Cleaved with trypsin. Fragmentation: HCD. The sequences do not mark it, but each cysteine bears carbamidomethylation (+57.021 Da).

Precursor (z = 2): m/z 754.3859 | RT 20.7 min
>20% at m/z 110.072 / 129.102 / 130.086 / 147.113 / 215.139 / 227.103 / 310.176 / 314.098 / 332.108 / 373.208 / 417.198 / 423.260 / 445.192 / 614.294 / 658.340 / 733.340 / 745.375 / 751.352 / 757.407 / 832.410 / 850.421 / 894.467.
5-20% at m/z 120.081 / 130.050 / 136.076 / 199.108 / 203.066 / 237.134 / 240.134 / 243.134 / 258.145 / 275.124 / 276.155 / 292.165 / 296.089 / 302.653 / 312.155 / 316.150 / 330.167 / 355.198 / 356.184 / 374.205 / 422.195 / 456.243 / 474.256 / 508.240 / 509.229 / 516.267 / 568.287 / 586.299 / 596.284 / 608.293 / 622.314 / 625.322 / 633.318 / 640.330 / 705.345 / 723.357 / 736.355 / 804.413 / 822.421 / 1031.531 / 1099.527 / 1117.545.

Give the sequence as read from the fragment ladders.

Precursor record: m/z 754.3859 | charge 2+ | neutral mass 1506.757 Da.

y series (read from the C-terminus; start 19.018, water plus a proton):
y1 147.113: +128.095 = K
y2 276.155: +129.042 = E
y3 373.208: +97.053 = P
y4 474.256: +101.048 = T
y6 658.340: +184.084 = perhaps P + S (order unknown)
y7 757.407: +99.067 = V
y8 894.467: +137.060 = H
y9 1031.531: +137.064 = H
Intact peptide (MH+) less the final y ion: 476.23 = an unresolved gap

b ions in order from the N-terminus, measured from a proton (1.007):
b2 243.134: +242.127 = perhaps E + L/I, or K + N (order unknown)
b3 330.167: +87.033 = S
b5 614.294: +284.127 = perhaps F + H (order unknown)
b6 751.352: +137.058 = H
b7 850.421: +99.069 = V

Given the precursor mass, the b ion at 330.167 and the y ion at 1031.531 break bonds that are 147.07 apart: F

Putting the steps together: <gap 242.127>SFHHV<gap 184.084>TPEK. This is not a full sequence.

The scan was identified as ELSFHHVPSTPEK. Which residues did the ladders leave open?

242.127 = EL (calculated 242.127)
184.084 = PS (calculated 184.085)
Its calculated mass is 1506.747 Da, and the precursor gives 1506.757.

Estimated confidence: strong, 90%
Peaks accounted for:
110.072 Imm-H
120.081 Imm-F
129.102 y1-H2O
130.086 y1-NH3
147.113 y1
199.108 internal TP
215.139 a2
227.103 internal PE
237.134 internal HV
243.134 b2
258.145 y2-H2O
275.124 internal HH
276.155 y2
312.155 b3-H2O
330.167 b3
355.198 y3-H2O
356.184 y3-NH3
373.208 y3
422.195 internal FHH
456.243 y4-H2O
474.256 y4
509.229 internal SFHH
516.267 y9^2
586.299 a5
596.284 b5-H2O
614.294 b5
633.318 y11^2
640.330 y6-H2O
658.340 y6
723.357 a6
733.340 b6-H2O
745.375 prec-H2O^2
751.352 b6
757.407 y7
822.421 a7
832.410 b7-H2O
850.421 b7
894.467 y8
1031.531 y9
1117.545 b10-H2O